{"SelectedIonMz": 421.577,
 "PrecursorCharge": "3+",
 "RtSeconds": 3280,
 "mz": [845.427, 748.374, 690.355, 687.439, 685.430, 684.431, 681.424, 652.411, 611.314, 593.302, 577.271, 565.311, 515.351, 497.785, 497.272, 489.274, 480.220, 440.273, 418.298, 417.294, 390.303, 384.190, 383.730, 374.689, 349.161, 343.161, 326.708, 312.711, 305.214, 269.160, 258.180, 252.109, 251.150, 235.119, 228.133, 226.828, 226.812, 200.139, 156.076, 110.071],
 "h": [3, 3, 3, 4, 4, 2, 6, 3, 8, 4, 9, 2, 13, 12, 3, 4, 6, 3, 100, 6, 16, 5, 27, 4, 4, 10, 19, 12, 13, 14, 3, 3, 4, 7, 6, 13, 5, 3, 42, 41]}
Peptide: (tmtpro)-LPHNIDLH
Est. probability: 99%
PTMs: a TMTpro tag on the N-terminus | Elemental formula: C51[13C]7H92N14[15N]2O15 | Calculated monoisotopic mass: 1261.7104 Da | Intensity explained: 87% | Cleavages seen: 7 of 7 | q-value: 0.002 | From protein: Copper-containing nitrite reductase (Bd2608, Q6MK08) | Organism: Bdellovibrio bacteriovorus | Measured neutral mass: 1261.709 Da | Order taken from the database: none
Fragment ions:
* 156.076 = y1
* 269.160 = y2
* 384.190 = y3
* 497.272 = y4
* 611.314 = y5
* 748.374 = y6
* 374.689 = y6++
* 845.427 = y7
* 418.298 = b1
* 515.351 = b2
* 652.411 = b3
* 326.708 = b3++
* 383.730 = b4++
* 440.273 = b5++
* 497.785 = b6++
* 251.150 = y2-H2O
* 593.302 = y5-H2O
* 489.274 = b6-NH3++
* 390.303 = a1
* 200.139 = int(NI-CO)
* 228.133 = int(NI)
* 235.119 = int(PH)
* 252.109 = int(HN)
* 343.161 = int(NID)
* 349.161 = int(PHN)
* 480.220 = int(HNID)
* 577.271 = int(PHNID)
* 690.355 = int(PHNIDL)
* 110.071 = imm(H)
* 305.214 = cleaved tag

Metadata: The enzyme used for digestion was trypsin. Data were collected on Orbitrap Fusion Lumos.